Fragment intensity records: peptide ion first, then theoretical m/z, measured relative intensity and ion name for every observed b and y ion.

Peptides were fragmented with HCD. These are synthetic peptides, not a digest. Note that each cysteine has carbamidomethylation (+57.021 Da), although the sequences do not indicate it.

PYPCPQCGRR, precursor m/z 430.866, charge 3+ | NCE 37
175.1190/72% [y1],261.1234/15% [b2],274.6397/2% [y4++],338.6690/5% [y5++],387.1954/86% [y6++],388.2415/3% [y3]
467.2107/69% [y7++],515.7371/100% [y8++],548.2722/9% [y4],597.2687/11% [y9++],676.3307/3% [y5],773.3835/31% [y6]
933.4142/4% [y7]

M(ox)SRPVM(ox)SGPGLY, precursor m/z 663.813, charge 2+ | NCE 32
182.0812/26% [y1],295.1652/23% [y2],367.6698/8% [b6++],391.1758/26% [b3],411.1859/8% [b7++],439.6966/28% [b8++]
449.2395/29% [y4],488.2286/28% [b4],506.2609/6% [y5],516.7337/81% [b10++],573.2758/21% [b11++],587.2970/25% [b5]
734.3324/25% [b6],821.3644/13% [b7],878.3859/100% [b8],1032.4601/87% [b10],1145.5442/15% [b11]

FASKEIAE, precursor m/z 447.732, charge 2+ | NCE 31
148.0604/100% [y1],219.0975/33% [y2],219.1128/33% [b2],434.2398/12% [b4],461.2242/5% [y4],563.2824/31% [b5]
589.3192/9% [y5],676.3665/80% [b6],747.4036/44% [b7]

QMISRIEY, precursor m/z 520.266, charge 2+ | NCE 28
182.0812/36% [y1],260.1064/14% [b2],311.1237/3% [y2],390.7162/7% [y6++],429.7287/15% [b7++],580.3090/12% [y4]
667.3409/91% [y5],780.4250/100% [y6],858.4502/7% [b7],911.4655/16% [y7]

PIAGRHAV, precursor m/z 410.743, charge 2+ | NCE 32
118.0863/2% [y1],189.1234/1% [y2],211.1441/9% [b2],282.1812/1% [b3],305.6746/1% [y6++],316.6850/3% [b6++]
326.1823/5% [y3],352.2036/2% [b7++],362.2166/2% [y7++],495.3038/2% [b5],539.3049/12% [y5],610.3420/100% [y6]
632.3627/2% [b6],723.4260/39% [y7]

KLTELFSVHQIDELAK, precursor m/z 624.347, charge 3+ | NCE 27
147.1128/19% [y1],218.1499/14% [y2],242.1863/14% [b2],331.2340/10% [y3],460.2766/14% [y4],477.2562/33% [y8++]
528.2979/14% [b9++],570.3064/10% [y10++],575.3035/10% [y5],592.3271/14% [b10++],643.8406/14% [y11++],688.3876/19% [y6]
700.3826/19% [y12++],706.3826/14% [b12++],764.9039/19% [y13++],770.9039/19% [b13++],815.4278/100% [y14++],816.4462/67% [y7]
819.4611/5% [b7],827.4460/10% [b14++],862.9645/14% [b15++],871.9698/52% [y15++],918.5295/14% [b8],953.5051/19% [y8]
1139.6055/10% [y10]

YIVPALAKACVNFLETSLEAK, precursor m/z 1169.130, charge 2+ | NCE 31
147.1128/9% [y1],218.1499/23% [y2],277.1547/99% [b2],347.1925/9% [y3],376.2231/22% [b3],460.2766/4% [y4]
473.2758/4% [b4],544.3130/9% [b5],547.3086/15% [y5],648.3563/20% [y6],657.3970/10% [b6],728.4341/7% [b7]
777.3989/15% [y7],805.4163/9% [y14++],840.9349/7% [y15++],890.4829/8% [y8],897.4769/7% [y16++],927.5662/4% [b9]
939.4951/4% [b17++],981.5219/100% [y18++],1031.0560/18% [y19++],1037.5514/9% [y9],1087.5969/6% [b10],1151.5942/25% [y10]
1250.6627/11% [y11],1410.6934/29% [y12],1481.7305/35% [y13],1609.8254/26% [y14],1680.8625/24% [y15],1962.0365/20% [y18]

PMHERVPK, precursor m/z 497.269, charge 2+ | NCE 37
147.1128/35% [y1],229.1005/6% [b2],244.1656/44% [y2],326.1552/21% [b5++],383.2219/97% [y6++],448.7422/31% [y7++]
499.3351/27% [y4],628.3777/65% [y5],651.3032/28% [b5],750.3716/17% [b6],765.4366/100% [y6],896.4771/54% [y7]

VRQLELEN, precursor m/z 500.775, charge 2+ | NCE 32
133.0608/69% [y1],256.1768/5% [b2],262.1034/6% [y2],313.6847/5% [b5++],375.1874/1% [y3],384.2354/6% [b3]
497.3195/16% [b4],626.3621/100% [b5],739.4461/53% [b6],868.4887/70% [b7]